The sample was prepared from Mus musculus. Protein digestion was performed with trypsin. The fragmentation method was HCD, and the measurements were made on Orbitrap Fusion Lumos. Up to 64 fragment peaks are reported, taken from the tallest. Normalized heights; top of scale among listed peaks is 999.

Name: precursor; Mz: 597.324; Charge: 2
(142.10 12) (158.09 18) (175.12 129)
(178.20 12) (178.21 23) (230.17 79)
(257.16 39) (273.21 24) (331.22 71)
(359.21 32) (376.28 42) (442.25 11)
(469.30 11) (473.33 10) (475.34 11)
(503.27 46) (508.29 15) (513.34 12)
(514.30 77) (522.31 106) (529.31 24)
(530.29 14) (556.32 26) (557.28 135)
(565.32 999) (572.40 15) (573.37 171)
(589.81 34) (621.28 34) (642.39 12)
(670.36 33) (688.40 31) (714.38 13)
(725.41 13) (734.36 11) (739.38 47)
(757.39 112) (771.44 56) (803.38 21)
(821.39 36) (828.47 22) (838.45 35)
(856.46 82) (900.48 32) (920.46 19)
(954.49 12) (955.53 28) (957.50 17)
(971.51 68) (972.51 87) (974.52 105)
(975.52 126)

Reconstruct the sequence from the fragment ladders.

The 2+ precursor ion, m/z 597.324, has neutral mass 1192.633 Da.

y series, C-terminal residue first, counted from water plus a proton (19.018):
y1 175.12: +156.10 = R
y ion 573.37: +398.25 = an open gap
y ion 688.40: +115.03 = D
MH+ - last y ion: 505.24 = maybe E + M(+15.99), after taking off the terminal +229.16; order not shown

b series read N-terminus first; origin at a proton (1.007):
b1 359.21: +358.20 = E with the terminal +229.16
b3 621.28: +262.07 = maybe D + M(+15.99), or M + M; order not shown
b4 734.36: +113.08 = L/I
b5 821.39: +87.03 = S
b6 920.46: +99.07 = V
Delta mass, final b ion to full peptide (MH+ minus water): 255.17 = maybe R + V; order not shown

From b 359.21, y 688.40 and the neutral mass: 147.04 = M(+15.99)
From b 920.46, y 175.12 and the neutral mass: 99.07 = V

Result: [TMT6plex]-EM[Oxidation]DLSVVR, 1192.632 Da (calculated). The mass differences alone cannot distinguish L from I.

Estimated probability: 99%
Annotated peaks: {"y1": 175.12, "y5": 573.37, "y6": 688.40, "b1": 359.21, "b3": 621.28, "b4": 734.36, "b5": 821.39, "b6": 920.46, "y1-NH3": 158.09, "y2-NH3": 257.16, "y7-CH4SO": 771.44, "b2-CH4SO": 442.25, "b3-CH4SO": 557.28, "b4-CH4SO": 670.36, "b5-CH4SO": 757.39, "b5-H2O": 803.38, "b6-CH4SO": 856.46, "b7-CH4SO": 955.53, "a1": 331.22, "parent-CH4SO^2": 565.32, "cleaved tag": 230.17}